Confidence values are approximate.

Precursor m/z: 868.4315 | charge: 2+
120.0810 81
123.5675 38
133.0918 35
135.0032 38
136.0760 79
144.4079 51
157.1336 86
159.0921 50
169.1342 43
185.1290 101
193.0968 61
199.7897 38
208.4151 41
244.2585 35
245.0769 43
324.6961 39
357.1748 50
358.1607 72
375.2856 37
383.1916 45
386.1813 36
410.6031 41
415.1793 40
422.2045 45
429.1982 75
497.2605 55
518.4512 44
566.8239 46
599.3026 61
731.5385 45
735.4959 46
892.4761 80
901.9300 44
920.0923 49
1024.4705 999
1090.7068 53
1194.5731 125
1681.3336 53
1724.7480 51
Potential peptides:
1. ALEDLGIPC[+57.0215]FLGGMSR: 90%
Modified residues: carbamidomethylation on C9
Elemental formula: C75H122N20O23S2
Intensity explained: 55%
Source protein: 2-hydroxyacyl-CoA lyase 2 (ILVBL, A0A671VCM6)
Protein's organism: Sparus aurata
Precursor neutral mass: 1734.848 Da
Order not fixed by the main ion series: A1-L2, E3-D4, P8-R16
Explained peaks:
| m/z | ion |
|---|---|
| 120.0810 | immonium F |
| 157.1336 | a2 |
| 185.1290 | b2 |
| 245.0769 | int ED |
| 358.1607 | int LED |
| 415.1793 | int EDLG |
| 429.1982 | b4 |
| 599.3026 | b6 |
| 1024.4705 | y9 |
| 1194.5731 | y11 |

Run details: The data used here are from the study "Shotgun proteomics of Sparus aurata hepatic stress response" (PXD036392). The sample under study is from Sparus aurata. Conditions of this sample: material: liver; trial: net handling; time: 45 days. Protein cleavage by trypsin. Recorded on Q Exactive.